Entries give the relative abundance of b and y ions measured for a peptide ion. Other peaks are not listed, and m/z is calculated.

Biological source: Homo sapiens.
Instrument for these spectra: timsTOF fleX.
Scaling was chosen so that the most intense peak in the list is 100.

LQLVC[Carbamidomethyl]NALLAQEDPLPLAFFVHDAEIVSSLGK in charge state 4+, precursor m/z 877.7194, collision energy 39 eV
> 915.493 | 100% (y17++)
> 1242.145 | 63% (y23++)
> 1078.075 | 57% (y20++)
> 1020.562 | 55% (y19++)
> 912.497 | 51% (b8+)
> 701.372 | 44% (y13++)
> 452.261 | 42% (y9++)
> 1390.747 | 40% (y26++)
> 355.234 | 38% (b3+)
> 454.302 | 38% (b4+)
> 728.376 | 37% (b6+)
> 1206.626 | 36% (y22++)
> 972.035 | 34% (y18++)
> 590.351 | 34% (y6+)
> 799.413 | 30% (b7+)
> 1142.597 | 29% (y21++)
> 317.218 | 25% (y3+)
> 866.967 | 24% (y16++)
> 1548.806 | 24% (y14+)
> 491.282 | 18% (y5+)
> 1025.581 | 14% (b9+)
> 1353.719 | 13% (b12+)

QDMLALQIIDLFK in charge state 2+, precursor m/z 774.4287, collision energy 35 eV
> 488.217 | 100% (b4+)
> 1060.640 | 85% (y9+)
> 989.603 | 71% (y8+)
> 876.519 | 61% (y7+)
> 375.133 | 55% (b3+)
> 635.376 | 54% (y5+)
> 559.254 | 50% (b5+)
> 522.292 | 42% (y4+)
> 913.481 | 34% (b8+)
> 748.460 | 28% (y6+)
> 1026.565 | 28% (b9+)
> 800.397 | 26% (b7+)
> 1173.724 | 25% (y10+)
> 1304.765 | 13% (y11+)

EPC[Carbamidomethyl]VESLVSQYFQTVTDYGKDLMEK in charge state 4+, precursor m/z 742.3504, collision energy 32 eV
> 764.372 | 100% (y13++)
> 600.284 | 46% (y10++)
> 815.360 | 40% (b7+)
> 492.247 | 38% (y8++)
> 700.342 | 36% (y12++)
> 983.487 | 34% (y8+)
> 1098.514 | 34% (y9+)
> 919.438 | 33% (y15++)
> 1026.983 | 31% (y17++)
> 407.196 | 29% (y3+)
> 837.906 | 28% (y14++)
> 486.202 | 24% (b4+)
> 1292.583 | 24% (b11+)
> 615.244 | 23% (b5+)
> 702.276 | 20% (b6+)
> 914.429 | 18% (b8+)
> 1129.519 | 18% (b10+)
> 983.467 | 11% (y16++)

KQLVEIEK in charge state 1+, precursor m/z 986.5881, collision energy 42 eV
> 370.245 | 100% (b3+)
> 730.435 | 58% (y6+)
> 711.440 | 57% (b6+)
> 598.356 | 46% (b5+)
> 518.282 | 45% (y4+)
> 858.493 | 45% (y7+)
> 840.483 | 38% (b7+)
> 469.313 | 38% (b4+)
> 389.239 | 34% (y3+)
> 617.350 | 30% (y5+)

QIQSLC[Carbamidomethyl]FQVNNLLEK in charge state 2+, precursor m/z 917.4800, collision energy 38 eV
> 370.208 | 100% (b3+)
> 957.536 | 95% (y8+)
> 1264.635 | 91% (y10+)
> 502.324 | 82% (y4+)
> 389.239 | 76% (y3+)
> 730.355 | 73% (b6+)
> 730.409 | 73% (y6+)
> 570.325 | 71% (b5+)
> 829.478 | 65% (y7+)
> 1218.594 | 64% (b10+)
> 1104.605 | 55% (y9+)
> 616.366 | 54% (y5+)
> 1005.482 | 47% (b8+)

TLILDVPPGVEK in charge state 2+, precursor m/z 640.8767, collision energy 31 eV
> 626.351 | 100% (y6+)
> 840.446 | 55% (y8+)
> 953.530 | 46% (y9+)
> 725.419 | 31% (y7+)
> 1066.614 | 22% (y10+)
> 655.403 | 19% (b6+)
> 529.298 | 15% (y5+)
> 556.334 | 12% (b5+)
> 441.307 | 12% (b4+)
> 328.223 | 10% (b3+)
> 432.245 | 6% (y4+)
> 906.529 | 4% (b9+)
> 752.455 | 3% (b7+)
> 1134.641 | 3% (b11+)
> 276.155 | 3% (y2+)
> 215.139 | 2% (b2+)
> 1179.698 | 2% (y11+)
> 1005.598 | 1% (b10+)
> 375.224 | 1% (y3+)

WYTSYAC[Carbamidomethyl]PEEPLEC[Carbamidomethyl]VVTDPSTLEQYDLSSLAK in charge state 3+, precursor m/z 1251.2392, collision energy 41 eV
> 1063.520 | 100% (y19++)
> 733.409 | 99% (y7+)
> 505.298 | 97% (y5+)
> 884.436 | 94% (y16++)
> 776.399 | 83% (y14++)
> 1153.573 | 82% (y10+)
> 1128.041 | 79% (y20++)
> 1266.658 | 71% (y11+)
> 1410.678 | 71% (y25++)
> 1233.109 | 66% (y22++)
> 1454.737 | 61% (y13+)
> 1287.499 | 60% (b10+)
> 932.361 | 53% (b7+)
> 1551.790 | 51% (y14+)
> 772.330 | 48% (b6+)
> 933.970 | 48% (y17++)
> 418.266 | 47% (y4+)
> 1158.456 | 46% (b9+)
> 1367.705 | 38% (y12+)
> 701.293 | 33% (b5+)

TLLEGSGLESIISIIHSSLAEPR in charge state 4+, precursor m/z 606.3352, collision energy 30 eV
> 761.933 | 100% (y14++)
> 661.875 | 97% (y12++)
> 605.333 | 73% (y11++)
> 505.275 | 70% (y9++)
> 976.041 | 60% (b19++)
> 448.733 | 53% (y8++)
> 561.817 | 49% (y10++)
> 900.467 | 45% (b9+)
> 401.214 | 44% (y3+)
> 672.367 | 44% (y6+)
> 457.266 | 41% (b4+)
> 718.417 | 40% (y13++)
> 658.341 | 34% (b7+)
> 826.454 | 33% (y15++)
> 919.499 | 32% (b18++)
> 1009.543 | 24% (y9+)
> 514.287 | 23% (b5+)
> 896.458 | 23% (y8+)
> 987.499 | 20% (b10+)
> 759.400 | 19% (y7+)
> 771.425 | 19% (b8+)
> 1322.743 | 16% (y12+)
> 472.251 | 9% (y4+)
> 1011.560 | 7% (b20++)

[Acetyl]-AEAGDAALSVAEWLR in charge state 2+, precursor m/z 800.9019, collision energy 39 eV
> 557.220 | 100% (b6+)
> 314.135 | 98% (b3+)
> 860.462 | 91% (y7+)
> 486.183 | 83% (b5+)
> 973.547 | 68% (y8+)
> 603.325 | 68% (y4+)
> 674.362 | 65% (y5+)
> 628.257 | 62% (b7+)
> 474.282 | 40% (y3+)
> 741.341 | 39% (b8+)
> 773.430 | 37% (y6+)
> 243.098 | 35% (b2+)
> 998.479 | 33% (b11+)
> 288.203 | 32% (y2+)
> 927.442 | 30% (b10+)
> 1044.584 | 29% (y9+)
> 371.156 | 28% (b4+)
> 1313.601 | 27% (b13+)
> 1115.621 | 21% (y10+)
> 1287.669 | 11% (y12+)
> 1230.648 | 7% (y11+)
> 828.373 | 5% (b9+)

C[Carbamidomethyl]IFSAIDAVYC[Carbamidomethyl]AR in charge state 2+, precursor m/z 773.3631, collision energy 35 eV
> 421.190 | 100% (b3+)
> 1125.536 | 68% (y10+)
> 274.122 | 68% (b2+)
> 668.318 | 59% (y5+)
> 807.371 | 59% (b7+)
> 579.260 | 57% (b5+)
> 854.383 | 56% (y7+)
> 1038.504 | 54% (y9+)
> 1272.604 | 46% (y11+)
> 967.467 | 42% (y8+)
> 569.250 | 36% (y4+)
> 739.356 | 34% (y6+)
> 692.344 | 31% (b6+)
> 1140.539 | 26% (b10+)
> 406.187 | 21% (y3+)
> 977.476 | 19% (b9+)
> 878.408 | 8% (b8+)

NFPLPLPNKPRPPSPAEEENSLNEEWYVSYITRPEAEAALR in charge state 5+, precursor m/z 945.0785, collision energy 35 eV
> 1249.122 | 100% (y21++)
> 738.894 | 85% (y13++)
> 869.960 | 83% (y15++)
> 695.378 | 79% (y12++)
> 1270.151 | 74% (b23++)
> 1113.601 | 62% (y10+)
> 788.428 | 58% (y14++)
> 1156.587 | 52% (b21++)
> 1027.521 | 50% (y17++)
> 856.452 | 43% (y8+)
> 1149.063 | 31% (y19++)